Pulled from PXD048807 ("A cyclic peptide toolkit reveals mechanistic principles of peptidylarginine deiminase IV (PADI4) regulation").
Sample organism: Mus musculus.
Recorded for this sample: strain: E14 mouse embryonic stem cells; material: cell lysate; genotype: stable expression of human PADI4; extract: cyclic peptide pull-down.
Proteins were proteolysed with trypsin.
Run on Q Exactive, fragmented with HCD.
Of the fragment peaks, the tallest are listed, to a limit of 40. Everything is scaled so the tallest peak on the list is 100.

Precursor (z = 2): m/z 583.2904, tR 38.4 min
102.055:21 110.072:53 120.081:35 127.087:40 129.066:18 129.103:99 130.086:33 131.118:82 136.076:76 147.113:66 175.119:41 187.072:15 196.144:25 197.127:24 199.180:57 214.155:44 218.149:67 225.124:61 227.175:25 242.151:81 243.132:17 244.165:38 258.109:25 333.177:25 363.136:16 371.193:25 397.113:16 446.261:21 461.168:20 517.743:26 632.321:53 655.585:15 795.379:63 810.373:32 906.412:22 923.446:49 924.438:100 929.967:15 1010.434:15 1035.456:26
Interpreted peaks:
102.055	Imm-E
129.103	y1-H2O
130.086	y1-NH3
136.076	Imm-Y
147.113	y1
187.072	internal GE
214.155	a2
218.149	y2
225.124	b2-NH3
242.151	b2
243.132	internal EL
258.109	internal QE
333.177	y3
371.193	b3
446.261	y4
517.743	y9-H2O++
632.321	y6
795.379	y7
906.412	y8-H2O
924.438	y8
1035.456	y9-NH3
Leading candidate: IQEYGELDAK (prob. 0.99)
Mass error: -0.0 ppm
Explained intensity: 61%
Bond coverage: 7 of 9
From protein: Protein SDA1 homolog (Sdad1, Q80UZ2)
Position in protein: 464-473
Taxon: Mus musculus
Observed mass: 1164.566 Da
Residues whose order the peaks leave open: I1-Q2, G5-E6